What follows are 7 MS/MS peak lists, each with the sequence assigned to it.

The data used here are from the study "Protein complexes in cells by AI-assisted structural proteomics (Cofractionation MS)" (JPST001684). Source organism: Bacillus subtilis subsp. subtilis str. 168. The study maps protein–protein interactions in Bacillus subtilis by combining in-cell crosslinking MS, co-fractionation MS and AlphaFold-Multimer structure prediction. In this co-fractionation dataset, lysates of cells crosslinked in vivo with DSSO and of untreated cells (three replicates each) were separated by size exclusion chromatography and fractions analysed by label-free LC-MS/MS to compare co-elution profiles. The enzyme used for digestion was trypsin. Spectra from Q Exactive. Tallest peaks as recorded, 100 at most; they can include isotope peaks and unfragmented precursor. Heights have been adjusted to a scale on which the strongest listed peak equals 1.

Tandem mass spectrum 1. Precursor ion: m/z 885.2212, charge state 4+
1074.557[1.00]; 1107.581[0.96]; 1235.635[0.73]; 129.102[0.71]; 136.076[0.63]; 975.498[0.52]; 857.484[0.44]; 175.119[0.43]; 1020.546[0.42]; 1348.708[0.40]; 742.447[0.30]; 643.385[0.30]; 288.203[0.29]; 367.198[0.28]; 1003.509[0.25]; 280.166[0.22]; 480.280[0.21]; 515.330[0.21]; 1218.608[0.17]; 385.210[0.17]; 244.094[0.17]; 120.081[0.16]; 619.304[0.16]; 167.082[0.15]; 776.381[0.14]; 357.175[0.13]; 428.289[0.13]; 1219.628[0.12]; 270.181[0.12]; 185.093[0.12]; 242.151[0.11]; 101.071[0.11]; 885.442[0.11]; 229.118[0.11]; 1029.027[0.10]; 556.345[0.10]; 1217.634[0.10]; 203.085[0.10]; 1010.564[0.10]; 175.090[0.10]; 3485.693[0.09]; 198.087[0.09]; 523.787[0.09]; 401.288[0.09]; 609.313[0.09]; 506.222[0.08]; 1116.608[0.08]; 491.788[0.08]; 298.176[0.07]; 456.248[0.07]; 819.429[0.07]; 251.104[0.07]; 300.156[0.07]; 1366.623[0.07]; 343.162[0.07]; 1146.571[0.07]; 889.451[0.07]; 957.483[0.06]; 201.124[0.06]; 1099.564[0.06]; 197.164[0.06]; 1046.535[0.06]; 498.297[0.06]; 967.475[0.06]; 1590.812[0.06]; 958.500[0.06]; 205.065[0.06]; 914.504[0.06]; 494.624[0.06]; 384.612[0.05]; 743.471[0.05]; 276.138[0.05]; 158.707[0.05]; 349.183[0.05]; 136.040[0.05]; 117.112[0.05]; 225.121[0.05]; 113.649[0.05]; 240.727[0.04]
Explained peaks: y1 +R at 175.12 | y2 +I at 288.20 | y3 +L at 401.29 | y4 +N at 515.33 | y5 +Q at 643.39 | y6 +V at 742.45 | y7 +D at 857.48 | y8 +Y at 1020.55 | y9 +S at 1107.58 | y10 +Q at 1235.64 | y11 +I at 1348.71 | b4 at 428.29 | b5 +Q at 556.35 | b10 at 975.50 | b11 +V at 1074.56 | y4-NH3 at 498.30 | y8-NH3 at 1003.51 | y10-H2O at 1217.63 | y10-NH3 at 1218.61 | y10-H2O++ at 609.31 | b10-H2O at 957.48 | b11-CH4SO at 1010.56 | int PS-H2O at 167.08 | int PS at 185.09 | int IS at 201.12 | int GM[+15.9949] at 205.07 | int IQ at 242.15 | int NE at 244.09 | int SY at 251.10 | int PSI-H2O at 280.17 | int PSI at 298.18 | int VNE at 343.16 | int NEL at 357.18 | int PSIS at 385.21 | int VNEL at 456.25 | int YVNE at 506.22 | Q immonium at 101.07 | Y immonium at 136.08
Best hit: KISVQGTGM[+15.9949]GVPSISIYVNELIQSYDVQNLIR 90%

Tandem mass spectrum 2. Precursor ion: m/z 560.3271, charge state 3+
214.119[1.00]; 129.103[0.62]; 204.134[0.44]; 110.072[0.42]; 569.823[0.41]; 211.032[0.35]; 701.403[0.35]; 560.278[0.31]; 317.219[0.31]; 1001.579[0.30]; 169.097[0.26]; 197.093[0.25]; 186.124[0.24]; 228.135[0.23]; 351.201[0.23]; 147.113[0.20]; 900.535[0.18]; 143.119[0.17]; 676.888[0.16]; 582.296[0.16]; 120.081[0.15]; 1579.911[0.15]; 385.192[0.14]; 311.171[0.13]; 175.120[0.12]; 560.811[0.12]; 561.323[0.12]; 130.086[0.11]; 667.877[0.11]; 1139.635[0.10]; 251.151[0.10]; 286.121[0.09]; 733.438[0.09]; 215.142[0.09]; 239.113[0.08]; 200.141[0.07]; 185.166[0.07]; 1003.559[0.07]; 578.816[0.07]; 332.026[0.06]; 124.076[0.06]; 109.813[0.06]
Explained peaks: y1 +K at 147.11 | y2 +G at 204.13 | y3 +I at 317.22 | y7 at 701.40 | y7++ at 351.20 | y9 +AK at 900.54 | y10 +T at 1001.58 | y11++ +H at 569.82 | y13++ +TI at 676.89 | y14++ +I at 733.44 | y15 +N at 1579.91 | b2 +VN at 214.12 | y1-H2O at 129.10 | y1-NH3 at 130.09 | y13-H2O++ at 667.88 | b2-NH3 at 197.09 | a2 at 186.12 | int AK at 200.14 | int NI at 228.14 | int HT at 239.11 | int IH at 251.15 | int PGM at 286.12 | int PGMV at 385.19 | H immonium at 110.07
Best hit: VNITIHTAKPGMVIGK 99%

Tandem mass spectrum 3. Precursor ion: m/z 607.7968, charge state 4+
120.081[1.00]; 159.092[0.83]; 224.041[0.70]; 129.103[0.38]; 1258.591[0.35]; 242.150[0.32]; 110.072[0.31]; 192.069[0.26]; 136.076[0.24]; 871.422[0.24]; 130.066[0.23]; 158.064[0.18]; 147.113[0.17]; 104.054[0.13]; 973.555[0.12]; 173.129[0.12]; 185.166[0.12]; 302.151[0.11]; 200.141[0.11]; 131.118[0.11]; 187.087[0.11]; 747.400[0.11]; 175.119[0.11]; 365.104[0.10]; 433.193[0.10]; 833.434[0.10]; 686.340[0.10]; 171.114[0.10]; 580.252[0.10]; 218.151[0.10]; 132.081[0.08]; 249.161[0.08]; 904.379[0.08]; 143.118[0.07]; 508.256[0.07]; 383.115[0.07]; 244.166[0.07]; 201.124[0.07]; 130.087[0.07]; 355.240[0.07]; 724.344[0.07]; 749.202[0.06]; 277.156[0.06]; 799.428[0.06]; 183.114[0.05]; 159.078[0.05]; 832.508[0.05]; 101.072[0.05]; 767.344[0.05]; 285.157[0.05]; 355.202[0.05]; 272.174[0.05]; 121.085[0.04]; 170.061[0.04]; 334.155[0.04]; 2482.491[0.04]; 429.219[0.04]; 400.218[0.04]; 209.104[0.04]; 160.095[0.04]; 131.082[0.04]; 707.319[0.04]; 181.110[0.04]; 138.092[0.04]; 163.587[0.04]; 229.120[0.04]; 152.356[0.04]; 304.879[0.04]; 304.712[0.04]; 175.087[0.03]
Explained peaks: y1 +K at 147.11 | y2 +A at 218.15 | y3 +H at 355.20 | y7 at 799.43 | y7++ at 400.22 | y9++ +SE at 508.26 | y12 +GAD at 1258.59 | y13++ +L at 686.34 | b6 at 724.34 | b7 +F at 871.42 | y1-H2O at 129.10 | y1-NH3 at 130.09 | y2-NH3 at 201.12 | b4-NH3 at 429.22 | b6-NH3 at 707.32 | int LG-CO at 143.12 | int LG at 171.11 | int HA-CO at 181.11 | int HA at 209.10 | int LGA at 242.15 | int PGF at 302.15 | int FW at 334.16 | int PGFM at 433.19 | M immonium at 104.05 | H immonium at 110.07 | F immonium at 120.08 | Y immonium at 136.08 | W immonium at 159.09 | F immonium iso1 at 121.09 | W immonium iso1 at 160.10
Best hit: KYPGFMFWLGADSEHGLHHAK 90%

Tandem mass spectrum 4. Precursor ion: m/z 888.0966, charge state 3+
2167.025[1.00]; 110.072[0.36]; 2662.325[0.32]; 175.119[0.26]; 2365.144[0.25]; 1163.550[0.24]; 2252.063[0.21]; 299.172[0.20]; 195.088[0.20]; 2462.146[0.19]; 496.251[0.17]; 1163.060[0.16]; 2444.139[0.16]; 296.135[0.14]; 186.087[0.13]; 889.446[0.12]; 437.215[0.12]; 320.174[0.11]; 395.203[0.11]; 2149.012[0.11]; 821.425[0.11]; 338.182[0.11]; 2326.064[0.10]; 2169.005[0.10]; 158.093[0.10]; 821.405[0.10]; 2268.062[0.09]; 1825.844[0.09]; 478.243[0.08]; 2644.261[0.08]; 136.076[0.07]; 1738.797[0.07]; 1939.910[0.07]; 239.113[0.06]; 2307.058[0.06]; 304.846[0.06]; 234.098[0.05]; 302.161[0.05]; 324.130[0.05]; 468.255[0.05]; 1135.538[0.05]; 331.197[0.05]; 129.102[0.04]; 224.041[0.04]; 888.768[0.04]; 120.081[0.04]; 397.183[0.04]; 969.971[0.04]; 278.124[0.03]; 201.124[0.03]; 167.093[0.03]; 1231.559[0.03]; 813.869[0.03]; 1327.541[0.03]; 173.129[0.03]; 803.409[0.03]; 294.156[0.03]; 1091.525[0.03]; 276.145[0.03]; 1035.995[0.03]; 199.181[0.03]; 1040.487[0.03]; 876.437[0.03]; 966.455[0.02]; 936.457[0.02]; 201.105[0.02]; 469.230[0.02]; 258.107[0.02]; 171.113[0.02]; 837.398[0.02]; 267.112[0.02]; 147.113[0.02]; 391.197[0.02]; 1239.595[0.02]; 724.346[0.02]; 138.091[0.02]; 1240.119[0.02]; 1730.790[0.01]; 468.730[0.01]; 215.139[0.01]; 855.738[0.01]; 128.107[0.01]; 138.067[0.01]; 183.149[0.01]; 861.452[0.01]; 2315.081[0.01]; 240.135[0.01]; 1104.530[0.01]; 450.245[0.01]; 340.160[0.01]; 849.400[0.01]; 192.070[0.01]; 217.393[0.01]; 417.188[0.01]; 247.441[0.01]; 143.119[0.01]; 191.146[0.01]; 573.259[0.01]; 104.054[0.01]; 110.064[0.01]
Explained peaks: y1 +R at 175.12 | y3 +FD at 437.22 | y6 +LRD at 821.43 | y7 +D at 936.46 | y7++ at 468.73 | y15 at 1738.80 | y16 +S at 1825.84 | y17++ +L at 969.97 | y19 +PM at 2167.03 | y20 +T at 2268.06 | y21++ +G at 1163.06 | y22 +H at 2462.15 | b2 +VT at 201.12 | b3 +H at 338.18 | b4 +G at 395.20 | b5 +T at 496.25 | b7 +PM at 724.35 | y1-NH3 at 158.09 | y6-H2O at 803.41 | y19-H2O at 2149.01 | y21-H2O at 2307.06 | y22-H2O at 2444.14 | b3-H2O at 320.17 | b5-H2O at 478.24 | b21-H2O++ at 1104.53 | a2 at 173.13 | a5 at 468.26 | int LG-CO at 143.12 | int HG-CO at 167.09 | int LG at 171.11 | int NA at 186.09 | int HG at 195.09 | int TH at 239.11 | int THG-H2O at 278.12 | int THG at 296.14 | int THGT at 397.18 | M immonium at 104.05 | H immonium at 110.07 | F immonium at 120.08
Best hit: VTHGTPMLSLGNAFNADDLRDFDR 90%

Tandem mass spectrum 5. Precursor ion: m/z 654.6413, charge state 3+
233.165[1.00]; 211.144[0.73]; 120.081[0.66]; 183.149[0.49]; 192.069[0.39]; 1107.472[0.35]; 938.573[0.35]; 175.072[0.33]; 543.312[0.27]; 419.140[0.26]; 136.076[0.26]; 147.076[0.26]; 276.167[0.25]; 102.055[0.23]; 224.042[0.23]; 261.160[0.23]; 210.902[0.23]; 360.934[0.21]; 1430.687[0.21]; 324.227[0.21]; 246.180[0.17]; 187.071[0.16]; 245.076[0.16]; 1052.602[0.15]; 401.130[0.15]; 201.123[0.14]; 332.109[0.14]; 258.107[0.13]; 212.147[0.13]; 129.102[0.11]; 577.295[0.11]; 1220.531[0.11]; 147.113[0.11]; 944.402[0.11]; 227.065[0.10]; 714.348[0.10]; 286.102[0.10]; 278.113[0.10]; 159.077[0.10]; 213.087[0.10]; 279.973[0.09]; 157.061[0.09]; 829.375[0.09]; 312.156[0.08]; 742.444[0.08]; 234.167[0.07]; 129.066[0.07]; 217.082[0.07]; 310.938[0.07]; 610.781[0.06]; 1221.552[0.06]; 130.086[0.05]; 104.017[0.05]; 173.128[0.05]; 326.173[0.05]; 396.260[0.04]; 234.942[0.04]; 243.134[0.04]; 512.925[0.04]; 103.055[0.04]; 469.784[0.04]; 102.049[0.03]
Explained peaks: y2 +TR at 276.17 | y5 +TAE at 577.30 | y6 +H at 714.35 | y7 +D at 829.38 | y8 +D at 944.40 | y9 +Y at 1107.47 | y10 +I at 1220.53 | y10++ at 610.78 | y12 +PL at 1430.69 | b2 +SS at 175.07 | b4 +ED at 419.14 | b2-H2O at 157.06 | b3-H2O at 286.10 | b4-H2O at 401.13 | a2 at 147.08 | int IPL at 324.23 | int DIP at 326.17 | int SED at 332.11 | E immonium at 102.06 | Y immonium at 136.08
Best hit: SSEDIPLIYDDHTAETR 99%

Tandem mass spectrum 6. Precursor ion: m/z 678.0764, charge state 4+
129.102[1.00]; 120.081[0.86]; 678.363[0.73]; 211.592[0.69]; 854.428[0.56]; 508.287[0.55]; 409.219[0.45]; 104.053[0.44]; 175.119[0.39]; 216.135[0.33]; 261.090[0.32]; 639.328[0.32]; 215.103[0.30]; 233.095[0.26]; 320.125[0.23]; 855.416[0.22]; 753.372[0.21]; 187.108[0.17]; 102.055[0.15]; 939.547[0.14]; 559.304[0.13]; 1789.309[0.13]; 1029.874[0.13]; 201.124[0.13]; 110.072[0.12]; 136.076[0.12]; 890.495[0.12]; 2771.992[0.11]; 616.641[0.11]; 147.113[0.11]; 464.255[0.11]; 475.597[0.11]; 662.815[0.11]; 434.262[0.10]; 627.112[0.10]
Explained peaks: y1 +R at 175.12 | y3 +AY at 409.22 | y4 +V at 508.29 | y5 +M at 639.33 | y6 +N at 753.37 | y7 +T at 854.43 | b2 +SK at 216.14 | b5 +TEI at 559.30 | b4-NH3++ at 215.10 | int VT at 201.12 | int TM at 233.10 | int ME at 261.09 | E immonium at 102.06 | M immonium at 104.05 | H immonium at 110.07 | Y immonium at 136.08
Best hit: SKTEIPHAWTMMEVDVTNMVAYR 90%

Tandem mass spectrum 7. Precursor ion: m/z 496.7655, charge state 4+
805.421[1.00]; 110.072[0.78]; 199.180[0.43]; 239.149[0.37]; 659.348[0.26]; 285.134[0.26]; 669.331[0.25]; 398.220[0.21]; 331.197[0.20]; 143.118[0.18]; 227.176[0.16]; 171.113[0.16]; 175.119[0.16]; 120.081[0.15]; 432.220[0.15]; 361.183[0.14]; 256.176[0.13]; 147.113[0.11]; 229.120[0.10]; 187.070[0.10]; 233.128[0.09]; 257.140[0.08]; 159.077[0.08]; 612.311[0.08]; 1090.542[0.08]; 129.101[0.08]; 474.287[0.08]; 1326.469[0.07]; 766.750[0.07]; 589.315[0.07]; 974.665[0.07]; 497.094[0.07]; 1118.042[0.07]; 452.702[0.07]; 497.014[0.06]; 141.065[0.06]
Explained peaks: y1 +R at 175.12 | y3 +GE at 361.18 | y4 +A at 432.22 | y7 +PYL at 805.42 | b2 +VR at 256.18 | b6 at 612.31 | b7 +G at 669.33 | b2-NH3 at 239.15 | b2-NH3++ at 120.08 | int GL-CO at 143.12 | int GE-CO at 159.08 | int GL at 171.11 | int GE at 187.07 | int LL-CO at 199.18 | int LL at 227.18 | int FH-CO at 257.14 | int FH at 285.13 | int LFH at 398.22 | H immonium at 110.07
Best hit: VRPGSDGLLFHPYLAGER 90%